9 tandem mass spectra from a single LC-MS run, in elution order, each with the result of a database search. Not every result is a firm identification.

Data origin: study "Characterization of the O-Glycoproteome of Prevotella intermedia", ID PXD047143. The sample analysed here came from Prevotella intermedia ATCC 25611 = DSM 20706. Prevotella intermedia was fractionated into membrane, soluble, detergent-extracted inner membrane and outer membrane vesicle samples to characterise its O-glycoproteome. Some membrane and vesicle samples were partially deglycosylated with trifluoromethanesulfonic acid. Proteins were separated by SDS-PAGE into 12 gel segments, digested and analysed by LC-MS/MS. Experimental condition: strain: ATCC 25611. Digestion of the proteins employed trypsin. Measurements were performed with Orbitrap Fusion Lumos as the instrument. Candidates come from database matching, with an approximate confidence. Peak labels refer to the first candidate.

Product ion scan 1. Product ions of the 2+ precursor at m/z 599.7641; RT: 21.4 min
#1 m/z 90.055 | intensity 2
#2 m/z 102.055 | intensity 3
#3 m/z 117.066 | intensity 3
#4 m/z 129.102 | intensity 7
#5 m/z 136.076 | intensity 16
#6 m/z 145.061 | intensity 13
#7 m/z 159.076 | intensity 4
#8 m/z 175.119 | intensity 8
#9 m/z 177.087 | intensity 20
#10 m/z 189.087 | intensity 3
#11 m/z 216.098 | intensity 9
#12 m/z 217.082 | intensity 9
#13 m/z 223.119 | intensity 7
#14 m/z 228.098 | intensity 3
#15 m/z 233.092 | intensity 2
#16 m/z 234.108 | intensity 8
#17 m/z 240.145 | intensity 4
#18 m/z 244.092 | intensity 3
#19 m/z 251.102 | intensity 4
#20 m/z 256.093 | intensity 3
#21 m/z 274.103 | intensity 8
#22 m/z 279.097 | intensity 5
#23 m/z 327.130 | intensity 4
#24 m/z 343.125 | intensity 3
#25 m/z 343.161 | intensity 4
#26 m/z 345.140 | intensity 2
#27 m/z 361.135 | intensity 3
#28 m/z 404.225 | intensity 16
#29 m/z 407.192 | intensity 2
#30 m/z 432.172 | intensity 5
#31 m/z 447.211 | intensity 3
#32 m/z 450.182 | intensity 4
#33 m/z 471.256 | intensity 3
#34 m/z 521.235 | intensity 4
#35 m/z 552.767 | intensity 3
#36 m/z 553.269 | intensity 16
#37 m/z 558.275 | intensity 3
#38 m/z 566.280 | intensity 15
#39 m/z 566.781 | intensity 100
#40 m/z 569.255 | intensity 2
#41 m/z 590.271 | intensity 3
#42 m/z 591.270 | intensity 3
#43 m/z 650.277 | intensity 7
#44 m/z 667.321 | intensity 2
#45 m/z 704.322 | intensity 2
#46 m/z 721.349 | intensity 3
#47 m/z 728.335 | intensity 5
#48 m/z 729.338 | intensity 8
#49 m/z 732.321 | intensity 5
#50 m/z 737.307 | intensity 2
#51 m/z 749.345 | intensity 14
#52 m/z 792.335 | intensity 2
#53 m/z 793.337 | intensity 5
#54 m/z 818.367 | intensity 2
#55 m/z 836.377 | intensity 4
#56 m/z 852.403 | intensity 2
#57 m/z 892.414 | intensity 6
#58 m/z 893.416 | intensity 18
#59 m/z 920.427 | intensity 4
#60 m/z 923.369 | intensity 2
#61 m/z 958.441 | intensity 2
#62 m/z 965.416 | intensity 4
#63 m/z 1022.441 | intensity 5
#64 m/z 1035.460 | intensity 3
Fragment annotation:
90.055: y1
177.087: y2
234.108: y3
450.182: y5
792.335: y8
920.427: y9
1035.460: y10
279.097: b2
407.192: b3
521.235: b4
650.277: b5
749.345: b6
836.377: b7
965.416: b8
1022.441: b9
159.076: y2-H2O
216.098: y3-H2O
345.140: y4-H2O
432.172: y5-H2O
732.321: b6-NH3
818.367: b7-H2O
251.102: a2
721.349: a6
256.093: internal SEG-H2O
274.103: internal SEG
343.161: internal NEV
361.135: internal SEGS
471.256: internal KNEV
102.055: immonium E
136.076: immonium Y
Peptide: YDKNEVSEGSA (confident, 99%)
PTMs: none; Elemental formula: C49H75N13O22; Intensity explained: 36%; Bond coverage: 10 of 10; Termini: one end was not made by the enzyme

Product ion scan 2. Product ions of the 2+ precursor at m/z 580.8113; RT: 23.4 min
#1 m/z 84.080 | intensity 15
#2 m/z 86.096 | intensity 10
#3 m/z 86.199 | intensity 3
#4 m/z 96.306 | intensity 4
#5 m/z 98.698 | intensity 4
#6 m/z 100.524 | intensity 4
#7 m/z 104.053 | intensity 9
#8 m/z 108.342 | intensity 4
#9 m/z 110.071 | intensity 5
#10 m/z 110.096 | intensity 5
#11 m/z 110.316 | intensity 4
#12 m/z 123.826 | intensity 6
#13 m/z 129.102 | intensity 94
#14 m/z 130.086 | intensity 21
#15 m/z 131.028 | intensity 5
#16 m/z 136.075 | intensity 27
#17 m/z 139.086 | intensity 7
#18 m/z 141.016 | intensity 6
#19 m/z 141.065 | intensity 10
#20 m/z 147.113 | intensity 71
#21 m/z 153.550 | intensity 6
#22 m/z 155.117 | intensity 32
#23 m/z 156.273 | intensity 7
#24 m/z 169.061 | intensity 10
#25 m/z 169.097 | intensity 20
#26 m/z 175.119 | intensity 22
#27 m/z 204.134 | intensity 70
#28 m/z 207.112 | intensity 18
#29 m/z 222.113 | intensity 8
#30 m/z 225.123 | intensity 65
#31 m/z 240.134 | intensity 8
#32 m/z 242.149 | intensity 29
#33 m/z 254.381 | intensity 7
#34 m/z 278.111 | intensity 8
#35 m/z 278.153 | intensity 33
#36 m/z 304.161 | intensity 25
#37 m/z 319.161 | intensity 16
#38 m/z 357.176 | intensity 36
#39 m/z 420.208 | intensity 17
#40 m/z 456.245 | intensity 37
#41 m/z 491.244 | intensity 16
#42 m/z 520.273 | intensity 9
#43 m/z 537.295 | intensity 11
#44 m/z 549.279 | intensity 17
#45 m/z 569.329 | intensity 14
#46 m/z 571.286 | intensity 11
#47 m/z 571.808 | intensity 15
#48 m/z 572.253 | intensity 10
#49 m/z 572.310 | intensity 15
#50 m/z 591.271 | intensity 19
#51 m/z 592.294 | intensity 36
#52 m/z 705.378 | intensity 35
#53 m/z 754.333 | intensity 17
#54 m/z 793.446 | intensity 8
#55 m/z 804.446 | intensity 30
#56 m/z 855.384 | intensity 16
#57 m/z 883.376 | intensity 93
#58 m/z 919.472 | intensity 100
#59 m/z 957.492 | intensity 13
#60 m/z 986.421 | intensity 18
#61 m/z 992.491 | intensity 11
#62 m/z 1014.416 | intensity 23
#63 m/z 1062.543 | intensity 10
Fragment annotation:
147.113: y1
204.134: y2
319.161: y3
420.208: y4
491.244: y5
592.294: y6
705.378: y7
804.446: y8
919.472: y9
242.149: b2
357.176: b3
456.245: b4
569.329: b5
957.492: b9
129.102: y1-H2O
130.086: y1-NH3
225.123: b2-NH3
571.808: parent-H2O^2+
84.080: immonium K-NH3
86.096: immonium L/I
572.310: parent-H2O^2+ iso1
Peptide: (+26)-SKDVITATDGK (fairly confident, 90%)
PTMs: an acetaldehyde adduct on the N-terminus; Intensity explained: 57%; Bond coverage: 9 of 10

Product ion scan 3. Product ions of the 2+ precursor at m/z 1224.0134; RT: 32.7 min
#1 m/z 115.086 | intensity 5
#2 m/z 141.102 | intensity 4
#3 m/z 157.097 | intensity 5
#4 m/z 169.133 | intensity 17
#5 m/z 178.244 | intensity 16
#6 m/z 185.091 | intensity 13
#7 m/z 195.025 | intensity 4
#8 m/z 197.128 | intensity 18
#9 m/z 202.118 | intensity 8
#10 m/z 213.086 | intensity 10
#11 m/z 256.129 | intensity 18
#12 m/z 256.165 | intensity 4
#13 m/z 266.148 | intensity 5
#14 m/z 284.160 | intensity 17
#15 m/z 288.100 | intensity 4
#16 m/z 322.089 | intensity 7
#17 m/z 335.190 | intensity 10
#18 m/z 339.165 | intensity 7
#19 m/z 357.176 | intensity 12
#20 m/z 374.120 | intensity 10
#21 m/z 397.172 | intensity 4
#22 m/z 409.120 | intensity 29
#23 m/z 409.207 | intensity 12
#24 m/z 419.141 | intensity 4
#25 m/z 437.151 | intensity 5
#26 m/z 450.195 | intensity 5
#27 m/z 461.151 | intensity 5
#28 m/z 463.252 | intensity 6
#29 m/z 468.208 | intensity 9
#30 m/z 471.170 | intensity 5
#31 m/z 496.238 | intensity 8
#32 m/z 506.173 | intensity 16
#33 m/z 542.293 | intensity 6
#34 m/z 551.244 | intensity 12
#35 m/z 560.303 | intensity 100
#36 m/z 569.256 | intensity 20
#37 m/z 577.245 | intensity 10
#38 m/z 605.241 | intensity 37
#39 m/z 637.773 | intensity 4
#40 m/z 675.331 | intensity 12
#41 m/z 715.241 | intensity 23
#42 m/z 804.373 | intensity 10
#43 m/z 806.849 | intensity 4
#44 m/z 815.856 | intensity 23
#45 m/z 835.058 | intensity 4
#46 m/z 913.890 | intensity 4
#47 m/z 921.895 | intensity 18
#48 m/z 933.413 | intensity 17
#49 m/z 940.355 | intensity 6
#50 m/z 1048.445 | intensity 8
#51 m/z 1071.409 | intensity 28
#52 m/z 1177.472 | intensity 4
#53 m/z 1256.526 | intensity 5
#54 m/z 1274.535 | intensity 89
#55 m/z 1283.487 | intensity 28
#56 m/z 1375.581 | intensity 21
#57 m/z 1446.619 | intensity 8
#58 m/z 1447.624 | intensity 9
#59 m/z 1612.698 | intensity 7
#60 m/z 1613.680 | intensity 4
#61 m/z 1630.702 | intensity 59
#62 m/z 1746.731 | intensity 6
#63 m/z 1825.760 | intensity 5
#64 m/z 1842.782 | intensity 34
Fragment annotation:
335.190: y3
463.252: y4
560.303: y5
675.331: y6
804.373: y7
933.413: y8
1048.445: y9
1177.472: y10
1274.535: y11
637.773: y11^2+
1375.581: y12
1446.619: y13
1630.702: y15
815.856: y15^2+
1842.782: y17
921.895: y17^2+
322.089: b2
409.120: b3
506.173: b4
605.241: b5
542.293: y5-H2O
1256.526: y11-H2O
1612.698: y15-H2O
1613.680: y15-NH3
806.849: y15-H2O^2+
1825.760: y17-NH3
195.025: a1
577.245: a5
157.097: internal SP-CO
169.133: internal PV-CO
185.091: internal SP
197.128: internal PV
213.086: internal PD
256.129: internal PSA
266.148: internal VSP-H2O
284.160: internal VSP
357.176: internal PSAT
374.120: internal EDE
397.172: internal PDPS
409.207: internal PVPD
468.208: internal PDPSA
471.170: internal PEDE
569.256: internal PDPSAT
715.241: internal PEDEED
1447.624: y13 iso1
Peptide: C(cys)VSPVPDPSATPEDEEDPQSTK (fairly confident, 85%); or something unlisted (doubtful, 15%)
PTMs: cysteinylation on C1; Elemental formula: C99H155N25O43S2; Intensity explained: 83%; Bond coverage: 16 of 21

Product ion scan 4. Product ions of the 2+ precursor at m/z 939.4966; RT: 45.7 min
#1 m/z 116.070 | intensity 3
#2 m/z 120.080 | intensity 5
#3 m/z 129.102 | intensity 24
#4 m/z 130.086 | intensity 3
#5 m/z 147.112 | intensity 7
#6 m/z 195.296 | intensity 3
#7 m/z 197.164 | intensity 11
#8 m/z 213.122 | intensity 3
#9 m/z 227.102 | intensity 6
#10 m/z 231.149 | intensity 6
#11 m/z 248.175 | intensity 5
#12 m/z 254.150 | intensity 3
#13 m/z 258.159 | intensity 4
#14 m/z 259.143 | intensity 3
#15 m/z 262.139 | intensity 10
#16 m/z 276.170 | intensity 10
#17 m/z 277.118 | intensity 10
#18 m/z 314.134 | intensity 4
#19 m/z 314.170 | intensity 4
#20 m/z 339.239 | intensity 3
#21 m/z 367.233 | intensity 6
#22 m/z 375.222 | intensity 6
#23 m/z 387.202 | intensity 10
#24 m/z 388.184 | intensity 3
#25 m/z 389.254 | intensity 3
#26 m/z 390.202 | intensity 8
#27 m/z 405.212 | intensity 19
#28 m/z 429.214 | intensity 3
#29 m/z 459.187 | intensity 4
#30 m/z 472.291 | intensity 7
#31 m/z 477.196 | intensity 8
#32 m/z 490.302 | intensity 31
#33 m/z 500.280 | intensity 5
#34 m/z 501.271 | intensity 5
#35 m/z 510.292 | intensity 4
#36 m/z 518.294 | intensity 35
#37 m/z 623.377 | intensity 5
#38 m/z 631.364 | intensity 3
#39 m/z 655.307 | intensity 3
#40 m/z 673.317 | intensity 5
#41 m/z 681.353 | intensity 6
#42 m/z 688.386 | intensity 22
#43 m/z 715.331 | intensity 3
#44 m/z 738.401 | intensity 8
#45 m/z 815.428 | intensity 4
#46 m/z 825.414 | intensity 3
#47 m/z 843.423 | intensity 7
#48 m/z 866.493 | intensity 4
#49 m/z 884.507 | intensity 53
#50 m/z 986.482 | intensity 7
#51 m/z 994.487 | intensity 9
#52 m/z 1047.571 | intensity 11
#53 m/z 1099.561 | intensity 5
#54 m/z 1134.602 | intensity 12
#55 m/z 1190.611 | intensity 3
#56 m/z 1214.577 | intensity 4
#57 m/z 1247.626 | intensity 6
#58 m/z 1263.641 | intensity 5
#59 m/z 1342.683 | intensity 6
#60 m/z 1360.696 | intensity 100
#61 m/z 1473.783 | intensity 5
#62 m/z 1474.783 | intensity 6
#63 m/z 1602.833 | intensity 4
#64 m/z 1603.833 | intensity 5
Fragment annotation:
147.112: y1
262.139: y2
375.222: y3
631.364: y5
688.386: y6
884.507: y8
1047.571: y9
1134.602: y10
1263.641: y11
1473.783: y13
1602.833: y14
276.170: b2
405.212: b3
518.294: b4
994.487: b8
1190.611: b10
1247.626: b11
129.102: y1-H2O
130.086: y1-NH3
866.493: y8-H2O
258.159: b2-H2O
259.143: b2-NH3
387.202: b3-H2O
388.184: b3-NH3
500.280: b4-H2O
501.271: b4-NH3
248.175: a2
490.302: a4
227.102: internal PE
254.150: internal PVG
277.118: internal FE
314.134: internal PES
314.170: internal GIE(me)
367.233: internal PVGI
390.202: internal FEI
477.196: internal PESY
510.292: internal PVGIE(me)
623.377: internal PVGIE(me)L
673.317: internal PESYPV
120.080: immonium F
1474.783: y13 iso1
1603.833: y14 iso1
Peptide: KFEIPESYPVGIE(me)LDK (fairly confident, 85%); or something unlisted (doubtful, 15%)
PTMs: methylation on E13; Elemental formula: C88H136N18O27; Intensity explained: 66%; Bond coverage: 12 of 15

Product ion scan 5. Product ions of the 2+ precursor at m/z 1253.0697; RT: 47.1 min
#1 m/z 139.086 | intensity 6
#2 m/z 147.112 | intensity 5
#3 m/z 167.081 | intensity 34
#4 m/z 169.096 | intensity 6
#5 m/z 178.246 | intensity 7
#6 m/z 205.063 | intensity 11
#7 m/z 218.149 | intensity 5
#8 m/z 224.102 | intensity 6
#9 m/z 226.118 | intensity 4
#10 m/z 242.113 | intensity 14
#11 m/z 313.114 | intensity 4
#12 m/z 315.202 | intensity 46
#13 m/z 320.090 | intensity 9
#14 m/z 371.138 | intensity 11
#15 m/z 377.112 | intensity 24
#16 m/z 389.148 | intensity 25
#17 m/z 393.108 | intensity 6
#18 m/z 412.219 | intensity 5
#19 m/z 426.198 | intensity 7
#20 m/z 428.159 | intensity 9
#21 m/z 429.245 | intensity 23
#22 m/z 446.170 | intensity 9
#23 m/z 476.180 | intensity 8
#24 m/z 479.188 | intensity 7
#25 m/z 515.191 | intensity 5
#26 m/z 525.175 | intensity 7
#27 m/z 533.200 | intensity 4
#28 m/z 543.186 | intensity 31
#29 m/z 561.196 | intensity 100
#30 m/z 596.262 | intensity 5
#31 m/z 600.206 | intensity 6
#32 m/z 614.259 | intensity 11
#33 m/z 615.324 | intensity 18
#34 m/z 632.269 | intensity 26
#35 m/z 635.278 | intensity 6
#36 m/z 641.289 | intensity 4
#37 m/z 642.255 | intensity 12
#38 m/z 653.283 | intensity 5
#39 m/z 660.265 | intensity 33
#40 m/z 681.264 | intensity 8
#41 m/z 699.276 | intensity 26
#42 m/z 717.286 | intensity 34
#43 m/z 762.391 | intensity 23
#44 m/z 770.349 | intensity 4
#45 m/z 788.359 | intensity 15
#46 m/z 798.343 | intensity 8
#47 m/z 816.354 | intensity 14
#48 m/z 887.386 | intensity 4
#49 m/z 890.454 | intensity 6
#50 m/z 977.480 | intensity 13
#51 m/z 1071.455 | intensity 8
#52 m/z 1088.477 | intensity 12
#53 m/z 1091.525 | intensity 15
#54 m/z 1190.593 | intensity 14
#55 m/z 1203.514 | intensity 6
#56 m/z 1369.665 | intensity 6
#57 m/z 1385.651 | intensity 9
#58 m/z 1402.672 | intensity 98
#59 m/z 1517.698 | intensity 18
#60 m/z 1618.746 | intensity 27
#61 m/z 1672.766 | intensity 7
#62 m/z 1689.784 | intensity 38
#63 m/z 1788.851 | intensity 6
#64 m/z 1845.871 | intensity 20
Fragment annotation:
147.112: y1
218.149: y2
315.202: y3
429.245: y4
615.324: y5
762.391: y6
890.454: y7
977.480: y8
1091.525: y9
1190.593: y10
1402.672: y12
1517.698: y13
1618.746: y14
1689.784: y15
1788.851: y16
1845.871: y17
242.113: b3
389.148: b4
446.170: b5
561.196: b6
660.265: b7
717.286: b8
816.354: b9
887.386: b10
412.219: y4-NH3
1385.651: y12-NH3
1672.766: y15-NH3
167.081: b2-H2O
224.102: b3-H2O
371.138: b4-H2O
428.159: b5-H2O
543.186: b6-H2O
596.262: b7-CH4SO
642.255: b7-H2O
653.283: b8-CH4SO
699.276: b8-H2O
798.343: b9-H2O
533.200: a6
632.269: a7
788.359: a9
169.096: internal PA
205.063: internal GM(ox)
320.090: internal M(ox)GD
377.112: internal GM(ox)GD
426.198: internal PDVN
641.289: internal PDVNSQ
Peptide: (ac)-AAGM(ox)GDVGVATDPDVNSQFWNPAK (fairly confident, 85%); or something unlisted (doubtful, 15%)
PTMs: acetylation on the N-terminus and oxidation on M4; Elemental formula: C108H161N29O38S; Intensity explained: 88%; Bond coverage: 20 of 23

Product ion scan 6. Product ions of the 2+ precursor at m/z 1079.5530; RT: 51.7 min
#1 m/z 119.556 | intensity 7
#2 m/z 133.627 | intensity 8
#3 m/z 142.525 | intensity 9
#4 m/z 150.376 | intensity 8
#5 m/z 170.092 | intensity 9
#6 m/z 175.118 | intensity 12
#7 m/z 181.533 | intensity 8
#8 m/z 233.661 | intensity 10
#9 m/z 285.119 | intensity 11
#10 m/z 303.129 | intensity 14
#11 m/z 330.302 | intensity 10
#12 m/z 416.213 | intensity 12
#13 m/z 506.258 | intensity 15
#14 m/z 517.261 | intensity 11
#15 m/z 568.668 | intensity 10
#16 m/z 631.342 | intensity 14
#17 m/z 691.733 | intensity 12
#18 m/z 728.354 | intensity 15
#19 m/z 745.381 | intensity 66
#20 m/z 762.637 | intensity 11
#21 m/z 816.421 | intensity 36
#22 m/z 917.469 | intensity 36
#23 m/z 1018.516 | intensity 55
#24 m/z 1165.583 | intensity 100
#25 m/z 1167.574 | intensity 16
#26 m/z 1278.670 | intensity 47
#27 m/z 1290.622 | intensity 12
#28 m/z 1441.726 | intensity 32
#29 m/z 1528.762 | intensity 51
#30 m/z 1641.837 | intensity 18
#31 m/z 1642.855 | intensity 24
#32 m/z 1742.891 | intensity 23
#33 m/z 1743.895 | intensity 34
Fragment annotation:
175.118: y1
506.258: y4
745.381: y7
816.421: y8
917.469: y9
1018.516: y10
1165.583: y11
1278.670: y12
1441.726: y13
1528.762: y14
1641.837: y15
1742.891: y16
303.129: b3
416.213: b4
517.261: b5
728.354: y7-NH3
285.119: b3-H2O
1642.855: y15 iso1
1743.895: y16 iso1
Peptide: TSNITLSYLFTTAPAATE(me)SR (fairly confident, 85%); or something unlisted (doubtful, 15%)
PTMs: methylation on E18; Elemental formula: C95H152N24O33; Intensity explained: 81%; Bond coverage: 13 of 19

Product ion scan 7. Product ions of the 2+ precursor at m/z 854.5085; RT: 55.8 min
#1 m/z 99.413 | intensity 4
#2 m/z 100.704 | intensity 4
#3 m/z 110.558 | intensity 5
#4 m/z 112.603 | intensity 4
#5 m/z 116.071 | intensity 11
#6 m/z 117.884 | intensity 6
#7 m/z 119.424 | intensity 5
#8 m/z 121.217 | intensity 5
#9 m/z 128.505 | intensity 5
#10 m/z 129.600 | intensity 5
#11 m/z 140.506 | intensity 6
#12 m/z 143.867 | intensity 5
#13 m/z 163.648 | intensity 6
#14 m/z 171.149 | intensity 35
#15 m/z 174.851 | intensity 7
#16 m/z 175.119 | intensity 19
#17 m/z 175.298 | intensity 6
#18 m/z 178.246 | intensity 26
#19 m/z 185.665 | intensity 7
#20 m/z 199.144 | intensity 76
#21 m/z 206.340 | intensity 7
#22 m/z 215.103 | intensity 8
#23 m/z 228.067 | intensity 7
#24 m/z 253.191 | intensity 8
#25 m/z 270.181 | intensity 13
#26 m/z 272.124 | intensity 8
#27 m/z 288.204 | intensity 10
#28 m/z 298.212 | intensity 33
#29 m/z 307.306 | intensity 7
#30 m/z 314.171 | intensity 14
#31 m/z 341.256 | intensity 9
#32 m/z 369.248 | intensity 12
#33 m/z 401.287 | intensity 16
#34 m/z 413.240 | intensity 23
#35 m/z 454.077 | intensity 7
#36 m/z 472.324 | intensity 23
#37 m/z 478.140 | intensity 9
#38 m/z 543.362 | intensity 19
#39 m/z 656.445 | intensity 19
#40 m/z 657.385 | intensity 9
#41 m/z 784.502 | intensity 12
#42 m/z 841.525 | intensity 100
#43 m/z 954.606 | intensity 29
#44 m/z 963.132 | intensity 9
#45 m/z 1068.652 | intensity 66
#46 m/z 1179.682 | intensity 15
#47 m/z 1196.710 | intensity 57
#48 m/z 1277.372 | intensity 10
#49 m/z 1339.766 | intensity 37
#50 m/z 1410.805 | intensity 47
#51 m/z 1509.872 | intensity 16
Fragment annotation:
175.119: y1
288.204: y2
401.287: y3
472.324: y4
543.362: y5
656.445: y6
784.502: y7
841.525: y8
954.606: y9
1068.652: y10
1196.710: y11
1339.766: y12
1410.805: y13
1509.872: y14
199.144: b2
298.212: b3
369.248: b4
1179.682: y11-NH3
171.149: a2
341.256: a4
215.103: internal AE(me)
270.181: internal VVA
272.124: internal E(me)Q
314.171: internal VAE(me)
413.240: internal VVAE(me)
Peptide: VVVAE(me)QNLGQLAALLR (fairly confident, 90%)
PTMs: methylation on E5; Elemental formula: C76H134N22O22; Intensity explained: 79%; Bond coverage: 14 of 15

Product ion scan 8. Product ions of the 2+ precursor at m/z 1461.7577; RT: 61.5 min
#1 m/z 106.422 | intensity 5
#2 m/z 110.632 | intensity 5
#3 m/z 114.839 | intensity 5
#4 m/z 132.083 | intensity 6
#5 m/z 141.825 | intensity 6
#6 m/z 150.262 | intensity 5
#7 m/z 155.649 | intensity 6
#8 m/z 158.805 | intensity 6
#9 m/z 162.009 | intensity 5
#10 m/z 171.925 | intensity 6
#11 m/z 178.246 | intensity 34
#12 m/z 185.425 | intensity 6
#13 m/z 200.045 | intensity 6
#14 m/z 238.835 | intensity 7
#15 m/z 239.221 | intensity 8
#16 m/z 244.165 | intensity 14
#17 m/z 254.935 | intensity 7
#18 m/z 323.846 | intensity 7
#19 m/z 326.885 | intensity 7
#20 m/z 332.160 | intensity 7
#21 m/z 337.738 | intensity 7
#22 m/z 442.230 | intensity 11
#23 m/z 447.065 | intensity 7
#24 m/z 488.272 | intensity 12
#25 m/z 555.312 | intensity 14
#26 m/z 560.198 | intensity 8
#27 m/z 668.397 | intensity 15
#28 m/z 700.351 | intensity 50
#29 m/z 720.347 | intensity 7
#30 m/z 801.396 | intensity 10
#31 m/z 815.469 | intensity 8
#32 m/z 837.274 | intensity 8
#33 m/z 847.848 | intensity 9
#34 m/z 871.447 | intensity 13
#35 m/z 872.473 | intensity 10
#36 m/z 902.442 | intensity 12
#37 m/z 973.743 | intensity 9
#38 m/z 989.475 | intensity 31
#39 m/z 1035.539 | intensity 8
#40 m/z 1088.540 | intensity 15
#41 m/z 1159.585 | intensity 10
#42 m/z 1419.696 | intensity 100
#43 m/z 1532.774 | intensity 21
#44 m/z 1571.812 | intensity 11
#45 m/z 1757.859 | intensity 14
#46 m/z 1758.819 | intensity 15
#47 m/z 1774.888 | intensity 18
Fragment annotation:
244.165: y2
488.272: y4
700.351: y6
801.396: y7
902.442: y8
989.475: y9
1088.540: y10
1159.585: y11
1419.696: y13
1532.774: y14
1774.888: y16
555.312: b6
668.397: b7
815.469: b8
872.473: b9
1035.539: b10
1757.859: y16-NH3
332.160: internal PYA
Peptide: ALLEAGLFGYINQLPYAVSTTPDTE(me)PK (fairly confident, 85%); or something unlisted (doubtful, 15%)
PTMs: methylation on E25; Elemental formula: C135H208N30O42; Intensity explained: 60%; Bond coverage: 16 of 26

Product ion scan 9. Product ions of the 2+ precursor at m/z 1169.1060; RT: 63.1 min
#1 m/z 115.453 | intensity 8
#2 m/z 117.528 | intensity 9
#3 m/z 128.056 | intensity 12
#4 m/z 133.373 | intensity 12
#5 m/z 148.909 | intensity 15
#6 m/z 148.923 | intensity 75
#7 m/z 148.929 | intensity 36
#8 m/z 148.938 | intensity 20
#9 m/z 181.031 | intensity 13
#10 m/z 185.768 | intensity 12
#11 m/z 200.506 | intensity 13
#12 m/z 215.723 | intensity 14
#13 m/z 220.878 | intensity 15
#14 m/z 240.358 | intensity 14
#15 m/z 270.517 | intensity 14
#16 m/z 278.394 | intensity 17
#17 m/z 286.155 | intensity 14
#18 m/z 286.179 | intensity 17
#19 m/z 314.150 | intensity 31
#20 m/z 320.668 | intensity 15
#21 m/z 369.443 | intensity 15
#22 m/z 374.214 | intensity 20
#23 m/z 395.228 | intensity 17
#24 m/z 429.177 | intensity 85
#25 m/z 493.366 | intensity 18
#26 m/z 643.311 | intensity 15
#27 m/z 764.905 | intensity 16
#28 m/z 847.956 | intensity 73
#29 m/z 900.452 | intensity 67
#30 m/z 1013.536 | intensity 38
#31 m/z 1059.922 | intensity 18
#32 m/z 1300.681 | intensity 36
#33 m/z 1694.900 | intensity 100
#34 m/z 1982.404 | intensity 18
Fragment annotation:
374.214: y3
900.452: y8
1013.536: y9
1300.681: y12
1694.900: y16
847.956: y16^2+
314.150: b2
429.177: b3
643.311: b5
286.155: a2
395.228: internal PPSI
Peptide: (+26)-TWDITPPSISTVLPNVTDAQR (doubtful, 35%); or something unlisted (leaning, 65%)